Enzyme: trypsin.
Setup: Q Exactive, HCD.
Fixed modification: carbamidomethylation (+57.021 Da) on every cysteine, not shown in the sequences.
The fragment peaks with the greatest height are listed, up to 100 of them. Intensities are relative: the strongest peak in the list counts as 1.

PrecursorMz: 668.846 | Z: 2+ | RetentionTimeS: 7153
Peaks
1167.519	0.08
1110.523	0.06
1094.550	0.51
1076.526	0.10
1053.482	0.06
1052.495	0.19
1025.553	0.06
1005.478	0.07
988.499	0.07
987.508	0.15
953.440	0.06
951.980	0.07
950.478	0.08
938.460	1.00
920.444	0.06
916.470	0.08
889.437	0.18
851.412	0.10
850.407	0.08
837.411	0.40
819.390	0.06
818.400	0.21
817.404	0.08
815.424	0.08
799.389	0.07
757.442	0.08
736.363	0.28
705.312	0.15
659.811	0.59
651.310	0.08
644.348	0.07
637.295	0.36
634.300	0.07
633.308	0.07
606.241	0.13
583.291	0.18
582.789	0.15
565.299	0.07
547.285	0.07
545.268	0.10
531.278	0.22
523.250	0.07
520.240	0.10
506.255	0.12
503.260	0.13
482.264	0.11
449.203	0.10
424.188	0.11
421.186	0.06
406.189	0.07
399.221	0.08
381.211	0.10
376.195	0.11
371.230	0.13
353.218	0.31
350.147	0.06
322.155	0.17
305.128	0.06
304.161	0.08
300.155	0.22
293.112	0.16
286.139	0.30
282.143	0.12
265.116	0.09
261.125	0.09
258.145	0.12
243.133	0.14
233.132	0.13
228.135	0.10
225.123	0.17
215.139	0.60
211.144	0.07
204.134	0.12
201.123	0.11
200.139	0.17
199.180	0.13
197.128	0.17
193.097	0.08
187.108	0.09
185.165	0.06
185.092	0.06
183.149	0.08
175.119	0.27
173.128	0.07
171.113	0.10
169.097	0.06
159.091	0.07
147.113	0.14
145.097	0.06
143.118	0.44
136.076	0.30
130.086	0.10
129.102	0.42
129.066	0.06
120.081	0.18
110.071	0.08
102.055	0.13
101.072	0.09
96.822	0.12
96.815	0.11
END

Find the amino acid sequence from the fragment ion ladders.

Since the precursor at m/z 668.846 has charge 2+, its neutral mass is 1335.677 Da.

y ladder, starting at 19.018 for water plus a proton, read from the C-terminus:
y1 175.119: +156.101 = R
y2 304.161: +129.042 = E
y4 506.255: +202.094 = a gap that may be A + M, or T + T (this step gives no order)
y5 637.295: +131.040 = M
y6 736.363: +99.068 = V
y7 837.411: +101.048 = T
y8 938.460: +101.049 = T
y ion 1094.550: +156.090 = a gap that may be R, or G + V (this step gives no order)
Delta (MH+ - last y): 242.13 = a gap that may be E + L/I, or K + N (this step gives no order)

b series, N-terminal end first, starting from the mass of a proton (1.007):
b2 243.133: +242.126 = a gap that may be E + L/I, or K + N (this step gives no order)
b3 300.155: +57.022 = G
b4 399.221: +99.066 = V

Result: [242.126]GVTTVM[202.094]ER, incomplete where a mass is shown.

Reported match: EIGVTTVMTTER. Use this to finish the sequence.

242.126 Da is EI, whose residues add up to 242.127.
202.094 Da is TT, whose residues add up to 202.095.
Calculated mass 1335.670 Da; observed 1335.677 Da.

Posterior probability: 99%
Identified fragments: 102.055 a1+ | 175.119 y1+ | 215.139 a2+ | 225.123 b2-H2O+ | 243.133 b2+ | 258.145 int. GVT | 282.143 b3-H2O+ | 300.155 b3+ | 304.161 y2+ | 371.230 a4+ | 381.211 b4-H2O+ | 399.221 b4+ | 482.264 b5-H2O+ | 506.255 y4+ | 637.295 y5+ | 736.363 y6+ | 837.411 y7+ | 920.444 y8-H2O+ | 938.460 y8+ | 1076.526 y10-H2O+ | 1094.550 y10+